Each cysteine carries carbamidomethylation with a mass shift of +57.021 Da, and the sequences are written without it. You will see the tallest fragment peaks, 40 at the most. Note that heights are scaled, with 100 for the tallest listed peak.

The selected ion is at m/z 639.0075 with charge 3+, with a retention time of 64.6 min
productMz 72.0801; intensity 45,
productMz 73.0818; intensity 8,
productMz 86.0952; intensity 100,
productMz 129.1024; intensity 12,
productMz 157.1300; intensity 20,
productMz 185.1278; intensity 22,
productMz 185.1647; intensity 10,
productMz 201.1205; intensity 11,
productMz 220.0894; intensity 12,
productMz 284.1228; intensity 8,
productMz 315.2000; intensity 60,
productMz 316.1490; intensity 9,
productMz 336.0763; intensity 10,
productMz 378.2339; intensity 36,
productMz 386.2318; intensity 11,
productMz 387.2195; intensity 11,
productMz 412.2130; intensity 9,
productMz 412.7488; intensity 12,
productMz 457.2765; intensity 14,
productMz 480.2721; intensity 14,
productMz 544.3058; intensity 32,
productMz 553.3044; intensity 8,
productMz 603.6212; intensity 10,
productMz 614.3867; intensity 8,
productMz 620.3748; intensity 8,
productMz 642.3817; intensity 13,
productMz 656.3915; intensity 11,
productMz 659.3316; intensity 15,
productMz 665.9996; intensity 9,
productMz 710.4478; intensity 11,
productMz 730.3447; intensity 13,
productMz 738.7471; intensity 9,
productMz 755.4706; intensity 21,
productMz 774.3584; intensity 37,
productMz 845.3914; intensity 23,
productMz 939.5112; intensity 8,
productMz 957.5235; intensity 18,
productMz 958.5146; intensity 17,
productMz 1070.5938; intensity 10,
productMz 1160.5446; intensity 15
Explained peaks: none
Top candidate: no peptide assigned

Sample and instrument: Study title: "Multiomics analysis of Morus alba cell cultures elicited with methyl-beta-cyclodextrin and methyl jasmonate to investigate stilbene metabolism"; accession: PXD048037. Source organism: Morus alba. Experimental condition: material: suspension culture cells; extract: total protein, phenol extraction, tryptic digest. Peptides were produced with trypsin as the protease. Recorded with CID fragmentation (instrument: 6550 iFunnel Q-TOF LC/MS).